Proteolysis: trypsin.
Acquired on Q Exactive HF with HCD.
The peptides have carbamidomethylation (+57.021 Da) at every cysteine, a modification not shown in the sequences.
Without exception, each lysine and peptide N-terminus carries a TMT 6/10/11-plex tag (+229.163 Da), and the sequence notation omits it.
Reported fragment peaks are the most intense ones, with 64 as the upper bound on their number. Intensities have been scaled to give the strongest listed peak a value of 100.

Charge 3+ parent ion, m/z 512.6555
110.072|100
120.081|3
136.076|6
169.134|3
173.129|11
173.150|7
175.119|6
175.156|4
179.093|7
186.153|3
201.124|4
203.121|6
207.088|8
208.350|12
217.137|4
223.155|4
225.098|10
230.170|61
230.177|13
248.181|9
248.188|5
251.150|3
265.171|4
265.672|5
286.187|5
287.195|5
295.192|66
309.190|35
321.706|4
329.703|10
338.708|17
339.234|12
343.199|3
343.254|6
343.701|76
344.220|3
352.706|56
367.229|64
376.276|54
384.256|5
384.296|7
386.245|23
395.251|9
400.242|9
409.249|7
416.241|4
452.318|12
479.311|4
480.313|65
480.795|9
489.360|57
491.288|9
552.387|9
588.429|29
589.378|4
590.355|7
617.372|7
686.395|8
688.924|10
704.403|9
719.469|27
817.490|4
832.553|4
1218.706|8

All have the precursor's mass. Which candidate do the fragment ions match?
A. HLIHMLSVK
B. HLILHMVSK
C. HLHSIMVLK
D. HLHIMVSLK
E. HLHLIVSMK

C, sequence HLHSIMVLK. Match counts for b and y ions: 3 for A, 3 for B, 13 for C, 7 for D and 5 for E.

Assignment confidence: firm
Peak annotations: immonium H (110.072); SI-CO internal (173.129); SI internal (201.124); HS-H2O internal (207.088); LH-CO internal (223.155); HS internal (225.098); cleaved tag (230.170); LH internal (251.150); b3^2 (309.190); a1 (339.234); b4-H2O^2 (343.701); b4^2 (352.706); b1 (367.229); y1 (376.276); b5-H2O^2 (400.242); b5^2 (409.249); a2 (452.318); b2 (480.313); y2 (489.360); y3 (588.429); a3 (589.378); b3 (617.372); b4-H2O (686.395); b4 (704.403); y4 (719.469); b5 (817.490); y5 (832.553)